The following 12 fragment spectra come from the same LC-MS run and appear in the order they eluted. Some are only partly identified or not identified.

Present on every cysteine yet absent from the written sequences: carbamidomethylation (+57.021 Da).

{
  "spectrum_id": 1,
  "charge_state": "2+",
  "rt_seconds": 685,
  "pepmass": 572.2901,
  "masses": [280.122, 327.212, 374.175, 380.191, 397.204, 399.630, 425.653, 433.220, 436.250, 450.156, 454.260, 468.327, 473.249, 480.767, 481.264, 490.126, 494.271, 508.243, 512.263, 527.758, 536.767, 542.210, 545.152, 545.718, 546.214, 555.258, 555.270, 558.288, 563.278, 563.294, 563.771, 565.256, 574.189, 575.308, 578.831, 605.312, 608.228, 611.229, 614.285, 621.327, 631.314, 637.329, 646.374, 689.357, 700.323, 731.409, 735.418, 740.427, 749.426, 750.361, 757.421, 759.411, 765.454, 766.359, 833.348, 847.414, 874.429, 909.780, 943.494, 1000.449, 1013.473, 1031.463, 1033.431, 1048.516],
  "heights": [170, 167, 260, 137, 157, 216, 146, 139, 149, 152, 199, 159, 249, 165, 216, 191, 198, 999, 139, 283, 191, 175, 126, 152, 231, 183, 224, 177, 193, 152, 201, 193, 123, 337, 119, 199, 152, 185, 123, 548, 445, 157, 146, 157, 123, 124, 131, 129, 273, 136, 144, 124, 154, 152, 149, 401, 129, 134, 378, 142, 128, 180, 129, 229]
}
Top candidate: AEPD[Dehydrated]KIEGFR
Chance of being right: 85%
Assignments:
ion	m/z
b3-18	280.12
PD[Dehydrated]KI internal	436.25
y4	508.24
y9-18^2	527.76
y9^2	536.77
precursor-18^2	563.28
precursor-17^2	563.77
y5	621.33
y6-18	731.41
y6	749.43
y8	943.49

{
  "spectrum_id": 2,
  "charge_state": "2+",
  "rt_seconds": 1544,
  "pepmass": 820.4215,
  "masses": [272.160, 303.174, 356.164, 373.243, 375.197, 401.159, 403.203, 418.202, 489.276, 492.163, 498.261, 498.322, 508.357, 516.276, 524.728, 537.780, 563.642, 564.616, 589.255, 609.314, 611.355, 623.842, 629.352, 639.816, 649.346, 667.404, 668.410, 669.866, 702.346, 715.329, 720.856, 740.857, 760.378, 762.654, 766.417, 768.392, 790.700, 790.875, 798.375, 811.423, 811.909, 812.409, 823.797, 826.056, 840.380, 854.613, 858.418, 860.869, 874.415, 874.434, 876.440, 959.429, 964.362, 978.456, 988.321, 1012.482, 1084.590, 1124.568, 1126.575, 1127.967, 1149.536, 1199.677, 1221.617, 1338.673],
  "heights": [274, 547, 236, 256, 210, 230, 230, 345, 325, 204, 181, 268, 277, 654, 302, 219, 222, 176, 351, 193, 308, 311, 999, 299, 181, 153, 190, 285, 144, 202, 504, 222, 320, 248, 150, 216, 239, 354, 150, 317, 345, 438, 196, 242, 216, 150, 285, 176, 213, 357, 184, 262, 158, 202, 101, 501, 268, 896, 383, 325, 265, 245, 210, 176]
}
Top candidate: MTAVLLHNTQLDQR
Chance of being right: 40%
Assignments:
ion	m/z
TAV internal	272.16
y2	303.17
b4	403.20
y3	418.20
b5-18	498.26
b5	516.28
b6-18	611.36
b6	629.35
y6	760.38
b7	766.42
precursor-18^2	811.42
precursor-17^2	811.91
precursor-17^2 isotope	812.41
y7	874.43
y9	1124.57

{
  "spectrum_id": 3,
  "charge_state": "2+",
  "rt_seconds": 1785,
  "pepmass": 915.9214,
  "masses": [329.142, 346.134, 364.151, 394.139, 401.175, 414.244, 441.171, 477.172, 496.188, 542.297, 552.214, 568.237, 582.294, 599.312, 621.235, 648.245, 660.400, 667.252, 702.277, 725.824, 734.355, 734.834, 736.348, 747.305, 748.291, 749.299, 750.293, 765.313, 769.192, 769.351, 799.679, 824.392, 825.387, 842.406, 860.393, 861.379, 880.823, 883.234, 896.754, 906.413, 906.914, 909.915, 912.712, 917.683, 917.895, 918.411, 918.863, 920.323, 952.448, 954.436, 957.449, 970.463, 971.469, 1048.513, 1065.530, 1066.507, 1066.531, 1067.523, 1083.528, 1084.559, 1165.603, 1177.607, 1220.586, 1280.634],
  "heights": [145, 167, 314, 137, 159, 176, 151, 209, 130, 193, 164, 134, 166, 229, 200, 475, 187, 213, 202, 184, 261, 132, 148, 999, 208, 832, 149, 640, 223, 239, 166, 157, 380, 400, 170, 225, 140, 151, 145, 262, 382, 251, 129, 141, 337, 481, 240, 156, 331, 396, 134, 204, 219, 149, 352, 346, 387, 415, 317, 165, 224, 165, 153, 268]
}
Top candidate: EAYMGNVLQGGEGQ[Ammonia-loss]APAR
Chance of being right: 30%
Alternative assignments: EAYMGNVLQ[Ammonia-loss]GGEGQAPAR (5%)
The peaks do not settle the modification site.
Assignments (first sequence):
ion	m/z
b3	364.15
y4	414.24
b5	552.21
y6	582.29
b6-18	648.25
y15^2	734.36
b7-18	747.31
b7-17	748.29
b7	765.31
y9	825.39
y17-18^2	842.41
b8-18	860.39
b8-17	861.38
precursor-18^2	906.91
y11-18	1048.51
y11	1066.53
y12	1165.60

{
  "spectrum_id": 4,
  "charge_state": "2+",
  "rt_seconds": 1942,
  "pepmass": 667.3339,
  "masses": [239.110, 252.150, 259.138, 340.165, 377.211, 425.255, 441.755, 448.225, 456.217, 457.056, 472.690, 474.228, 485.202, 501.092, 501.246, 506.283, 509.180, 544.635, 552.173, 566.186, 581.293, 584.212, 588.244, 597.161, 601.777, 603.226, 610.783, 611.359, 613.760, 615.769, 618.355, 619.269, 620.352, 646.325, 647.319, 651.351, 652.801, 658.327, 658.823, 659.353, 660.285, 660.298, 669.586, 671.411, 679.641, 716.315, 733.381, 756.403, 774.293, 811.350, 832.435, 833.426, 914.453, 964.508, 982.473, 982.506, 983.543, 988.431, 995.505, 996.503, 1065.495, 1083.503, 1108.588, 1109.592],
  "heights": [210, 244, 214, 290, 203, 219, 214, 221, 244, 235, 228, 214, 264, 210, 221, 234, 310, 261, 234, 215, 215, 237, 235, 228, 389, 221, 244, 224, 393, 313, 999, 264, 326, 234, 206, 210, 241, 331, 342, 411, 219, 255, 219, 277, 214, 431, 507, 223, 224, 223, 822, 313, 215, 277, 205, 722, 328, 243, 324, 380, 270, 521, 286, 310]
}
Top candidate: QD[Dehydrated]LYVDQLTTR
Chance of being right: 85%
Assignments:
ion	m/z
y2-17	259.14
y3	377.21
b4-17	485.20
y5	618.36
precursor-18^2	658.33
precursor-17^2	658.82
b6	716.32
y6	733.38
y7	832.44
y8	995.51
y8 isotope	996.50
y9	1108.59
y9 isotope	1109.59

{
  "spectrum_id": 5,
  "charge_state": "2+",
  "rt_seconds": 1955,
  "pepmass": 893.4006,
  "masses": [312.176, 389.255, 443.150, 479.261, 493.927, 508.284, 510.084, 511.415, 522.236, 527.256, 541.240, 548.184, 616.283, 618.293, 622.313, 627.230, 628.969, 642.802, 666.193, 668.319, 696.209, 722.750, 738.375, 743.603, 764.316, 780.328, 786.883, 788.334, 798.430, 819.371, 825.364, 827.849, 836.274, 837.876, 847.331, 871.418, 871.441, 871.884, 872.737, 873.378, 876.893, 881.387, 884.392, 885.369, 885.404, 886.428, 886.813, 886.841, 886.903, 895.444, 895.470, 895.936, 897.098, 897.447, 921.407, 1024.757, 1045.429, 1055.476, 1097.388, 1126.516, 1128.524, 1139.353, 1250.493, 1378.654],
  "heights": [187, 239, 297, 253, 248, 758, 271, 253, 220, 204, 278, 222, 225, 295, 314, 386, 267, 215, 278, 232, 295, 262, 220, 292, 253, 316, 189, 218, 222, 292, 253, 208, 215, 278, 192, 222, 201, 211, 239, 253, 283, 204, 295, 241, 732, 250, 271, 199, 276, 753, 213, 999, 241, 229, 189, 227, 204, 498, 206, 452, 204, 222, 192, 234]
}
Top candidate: [Glu->pyro-Glu]-EVFGSGTACQVCPVHR
Chance of being right: 35%
Assignments:
ion	m/z
y2	312.18
b6-18	541.24
y11^2	642.80
y5	668.32
y15^2	837.88
precursor-18^2	884.39
y7	895.44
y8	1055.48
y9	1126.52

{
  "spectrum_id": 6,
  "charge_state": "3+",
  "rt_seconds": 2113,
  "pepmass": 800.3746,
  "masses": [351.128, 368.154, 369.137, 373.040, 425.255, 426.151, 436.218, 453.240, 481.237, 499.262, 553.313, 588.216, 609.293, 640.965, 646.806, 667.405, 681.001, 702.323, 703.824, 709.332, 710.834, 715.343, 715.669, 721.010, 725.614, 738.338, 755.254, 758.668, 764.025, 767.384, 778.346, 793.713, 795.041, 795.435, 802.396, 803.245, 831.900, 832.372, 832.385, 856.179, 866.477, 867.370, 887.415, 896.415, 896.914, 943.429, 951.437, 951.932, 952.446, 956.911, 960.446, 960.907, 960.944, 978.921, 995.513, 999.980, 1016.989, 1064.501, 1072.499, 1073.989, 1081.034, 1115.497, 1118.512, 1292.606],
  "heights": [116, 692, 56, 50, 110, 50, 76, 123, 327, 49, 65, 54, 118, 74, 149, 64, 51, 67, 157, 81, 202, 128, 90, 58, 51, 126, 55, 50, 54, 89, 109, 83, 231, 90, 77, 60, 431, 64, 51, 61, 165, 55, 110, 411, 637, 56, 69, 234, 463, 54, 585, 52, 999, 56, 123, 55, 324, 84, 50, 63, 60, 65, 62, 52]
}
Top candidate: no confident match

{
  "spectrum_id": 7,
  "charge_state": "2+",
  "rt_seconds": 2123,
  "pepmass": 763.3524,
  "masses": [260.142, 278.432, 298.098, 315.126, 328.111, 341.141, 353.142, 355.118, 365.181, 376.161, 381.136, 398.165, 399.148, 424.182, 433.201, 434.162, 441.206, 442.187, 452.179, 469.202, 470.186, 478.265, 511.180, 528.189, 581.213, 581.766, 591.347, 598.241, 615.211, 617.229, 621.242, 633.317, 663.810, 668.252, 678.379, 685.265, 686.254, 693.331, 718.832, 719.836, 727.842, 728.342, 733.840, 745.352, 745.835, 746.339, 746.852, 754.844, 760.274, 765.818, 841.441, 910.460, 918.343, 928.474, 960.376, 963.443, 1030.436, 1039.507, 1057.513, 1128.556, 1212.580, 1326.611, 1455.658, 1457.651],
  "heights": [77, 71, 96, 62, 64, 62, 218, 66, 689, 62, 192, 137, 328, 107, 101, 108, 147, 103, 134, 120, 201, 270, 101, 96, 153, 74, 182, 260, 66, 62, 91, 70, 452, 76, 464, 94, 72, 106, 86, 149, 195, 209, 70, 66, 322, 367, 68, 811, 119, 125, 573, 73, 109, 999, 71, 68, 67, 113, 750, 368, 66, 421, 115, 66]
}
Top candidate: AQDT[Dehydrated]AESYSLISMK
Chance of being right: 85%
Alternative assignments: AQD[Dehydrated]TAESYSLISMK (5%)
The peaks do not settle the modification site.
Assignments (first sequence):
ion	m/z
y2-18	260.14
b3-17	298.10
b3	315.13
y3	365.18
b4-17	381.14
b4	398.17
DT[Dehydrated]AE internal	399.15
a5	441.21
b5	469.20
y4	478.27
b6-17	581.21
y5	591.35
b6	598.24
y12^2	663.81
b7-17	668.25
y6	678.38
b7	685.27
y13-18^2	718.83
y13^2	727.84
y13^2 isotope	728.34
precursor-17^2	754.84
y7	841.44
y8-18	910.46
b9-17	918.34
y8	928.47
b10-18	1030.44
y9-18	1039.51
y9	1057.51
y10	1128.56
y12	1326.61

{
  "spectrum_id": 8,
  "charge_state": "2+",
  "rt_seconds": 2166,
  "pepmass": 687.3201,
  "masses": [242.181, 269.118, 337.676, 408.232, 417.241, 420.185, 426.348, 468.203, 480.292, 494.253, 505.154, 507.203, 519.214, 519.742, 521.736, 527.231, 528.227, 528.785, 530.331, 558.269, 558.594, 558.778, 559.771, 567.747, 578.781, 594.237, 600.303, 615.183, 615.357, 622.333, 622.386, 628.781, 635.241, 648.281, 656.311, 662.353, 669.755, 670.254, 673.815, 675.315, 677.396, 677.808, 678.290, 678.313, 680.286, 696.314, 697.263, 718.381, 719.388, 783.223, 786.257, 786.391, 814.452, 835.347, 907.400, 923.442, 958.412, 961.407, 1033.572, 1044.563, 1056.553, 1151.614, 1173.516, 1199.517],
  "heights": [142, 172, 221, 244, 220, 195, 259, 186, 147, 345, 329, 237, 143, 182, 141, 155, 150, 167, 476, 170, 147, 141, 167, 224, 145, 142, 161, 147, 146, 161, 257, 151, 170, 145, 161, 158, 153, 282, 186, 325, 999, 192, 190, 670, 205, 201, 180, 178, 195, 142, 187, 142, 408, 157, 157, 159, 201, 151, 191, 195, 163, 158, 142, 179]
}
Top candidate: EFQ[Ammonia-loss]GDHFLLER
Chance of being right: 55%
Assignments:
ion	m/z
y3	417.24
b9-17^2	527.23
y4	530.33
y5	677.40
precursor-18^2	678.31
b6	697.26
y6	814.45
b10	1199.52

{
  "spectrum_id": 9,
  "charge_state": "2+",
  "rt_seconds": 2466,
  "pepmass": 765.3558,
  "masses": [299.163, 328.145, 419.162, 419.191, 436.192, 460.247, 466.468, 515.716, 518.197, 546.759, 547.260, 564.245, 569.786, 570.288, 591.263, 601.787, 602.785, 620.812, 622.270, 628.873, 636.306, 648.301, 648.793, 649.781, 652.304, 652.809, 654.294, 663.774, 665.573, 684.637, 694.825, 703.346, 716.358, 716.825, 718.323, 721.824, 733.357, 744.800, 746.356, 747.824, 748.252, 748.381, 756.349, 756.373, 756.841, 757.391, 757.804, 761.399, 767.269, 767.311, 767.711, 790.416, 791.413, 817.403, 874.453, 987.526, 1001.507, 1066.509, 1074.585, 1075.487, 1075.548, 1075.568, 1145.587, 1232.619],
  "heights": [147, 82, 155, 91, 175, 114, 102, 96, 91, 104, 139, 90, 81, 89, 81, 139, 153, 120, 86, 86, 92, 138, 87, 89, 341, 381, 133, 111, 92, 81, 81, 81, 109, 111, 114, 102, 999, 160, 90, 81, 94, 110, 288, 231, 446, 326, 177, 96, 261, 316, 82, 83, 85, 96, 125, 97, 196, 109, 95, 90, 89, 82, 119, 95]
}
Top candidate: PETHQM[Oxidation]LLQTCR
Chance of being right: 80%
Assignments:
ion	m/z
b3	328.15
y3-17	419.16
y3	436.19
y4	564.25
y9-64^2	569.79
y9-64^2 isotope	570.29
y9^2	601.79
y10^2	652.30
y10^2 isotope	652.81
y11^2	716.83
precursor-64^2	733.36
precursor-18^2	756.35
precursor-17^2	756.84
y6	790.42
y6 isotope	791.41
y8-64	1001.51

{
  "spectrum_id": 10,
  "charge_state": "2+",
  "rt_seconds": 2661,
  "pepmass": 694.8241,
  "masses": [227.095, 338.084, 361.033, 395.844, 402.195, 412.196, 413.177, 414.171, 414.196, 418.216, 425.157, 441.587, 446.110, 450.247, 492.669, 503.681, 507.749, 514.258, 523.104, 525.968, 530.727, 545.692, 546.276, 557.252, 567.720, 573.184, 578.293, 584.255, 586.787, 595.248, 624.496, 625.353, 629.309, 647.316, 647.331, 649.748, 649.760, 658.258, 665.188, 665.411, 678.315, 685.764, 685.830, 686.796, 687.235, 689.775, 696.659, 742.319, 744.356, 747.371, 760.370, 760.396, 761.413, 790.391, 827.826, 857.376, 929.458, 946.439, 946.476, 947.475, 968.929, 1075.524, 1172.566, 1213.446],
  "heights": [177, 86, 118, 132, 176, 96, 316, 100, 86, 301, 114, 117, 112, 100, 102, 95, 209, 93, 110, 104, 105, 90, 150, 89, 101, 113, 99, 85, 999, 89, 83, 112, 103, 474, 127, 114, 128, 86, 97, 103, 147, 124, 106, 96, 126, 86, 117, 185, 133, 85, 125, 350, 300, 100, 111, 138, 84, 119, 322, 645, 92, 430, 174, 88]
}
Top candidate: ESPEWITQGWR
Chance of being right: 99%
Assignments:
ion	m/z
PEW internal	413.18
y3	418.22
b4-18	425.16
y4	546.28
y9^2	586.79
y5-18	629.31
y5	647.33
precursor-18^2	685.83
b6	742.32
y6	760.40
y7-17	929.46
y7	946.48
y8	1075.52
y9	1172.57

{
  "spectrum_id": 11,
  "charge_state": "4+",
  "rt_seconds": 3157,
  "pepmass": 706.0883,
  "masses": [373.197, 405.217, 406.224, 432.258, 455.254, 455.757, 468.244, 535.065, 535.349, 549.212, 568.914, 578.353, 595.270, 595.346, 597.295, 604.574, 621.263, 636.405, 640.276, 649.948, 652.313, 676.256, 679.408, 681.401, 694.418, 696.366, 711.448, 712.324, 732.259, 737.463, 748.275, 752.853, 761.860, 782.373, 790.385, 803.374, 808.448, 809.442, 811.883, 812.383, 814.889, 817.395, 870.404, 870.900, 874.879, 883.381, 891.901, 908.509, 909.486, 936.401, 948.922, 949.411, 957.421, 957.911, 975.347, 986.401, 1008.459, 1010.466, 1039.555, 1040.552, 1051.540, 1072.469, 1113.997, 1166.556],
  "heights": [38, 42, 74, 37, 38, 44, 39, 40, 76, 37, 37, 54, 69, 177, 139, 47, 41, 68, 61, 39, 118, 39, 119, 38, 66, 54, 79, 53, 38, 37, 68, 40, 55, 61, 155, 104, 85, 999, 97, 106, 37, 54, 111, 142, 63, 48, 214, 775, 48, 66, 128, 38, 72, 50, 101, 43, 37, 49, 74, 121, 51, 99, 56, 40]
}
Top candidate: LVRPEVDVMCTAFHDNEETFLK[Carbamyl]K
Chance of being right: 80%
Assignments:
ion	m/z
FLK[Carbamyl] internal	432.26
y4	578.35
b5	595.35
y10^2	652.31
y5	679.41
b6	694.42
y12-17^2	752.85
y13-17^2	803.37
y6	808.45
b7	809.44
y13^2	811.88
y13^2 isotope	812.38
y21^3	870.40
y14-17^2	883.38
y14^2	891.90
b8	908.51
y15-17^2	948.92
y15^2	957.42
b9	1039.56
y8	1051.54
y18^2	1114.00
y9	1166.56

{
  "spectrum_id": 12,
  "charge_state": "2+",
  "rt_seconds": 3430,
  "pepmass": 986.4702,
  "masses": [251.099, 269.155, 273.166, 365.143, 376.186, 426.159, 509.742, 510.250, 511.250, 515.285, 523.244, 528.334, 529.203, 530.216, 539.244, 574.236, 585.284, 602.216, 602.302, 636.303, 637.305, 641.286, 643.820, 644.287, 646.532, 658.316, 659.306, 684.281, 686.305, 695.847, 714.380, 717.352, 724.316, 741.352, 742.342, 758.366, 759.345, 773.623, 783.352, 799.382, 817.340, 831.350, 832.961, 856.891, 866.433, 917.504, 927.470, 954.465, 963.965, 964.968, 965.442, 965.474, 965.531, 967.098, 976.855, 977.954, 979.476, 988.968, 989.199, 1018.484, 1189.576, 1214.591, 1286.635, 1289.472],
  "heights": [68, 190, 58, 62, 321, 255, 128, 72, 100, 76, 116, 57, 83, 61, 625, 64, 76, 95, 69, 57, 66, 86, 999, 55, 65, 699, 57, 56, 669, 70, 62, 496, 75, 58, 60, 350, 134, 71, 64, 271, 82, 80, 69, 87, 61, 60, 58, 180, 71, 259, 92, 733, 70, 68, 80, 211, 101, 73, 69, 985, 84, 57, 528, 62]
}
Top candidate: LFDYFPK[Carbamyl]PYPNTEAAR
Chance of being right: 40%
Assignments:
ion	m/z
b3	376.19
FDY internal	426.16
y9^2	509.74
a4	511.25
b4	539.24
y11^2	643.82
y6-17	644.29
a5	658.32
b5	686.31
y12^2	717.35
y7-17	741.35
y7	758.37
b6	783.35
b7	954.47
precursor-17^2	977.95
y9	1018.48
y10	1189.58
b9	1214.59
y11	1286.64

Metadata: The sample: organism: Macaca fascicularis; material: sperm. Digestion of the proteins employed trypsin. MS instrument: timsTOF Pro.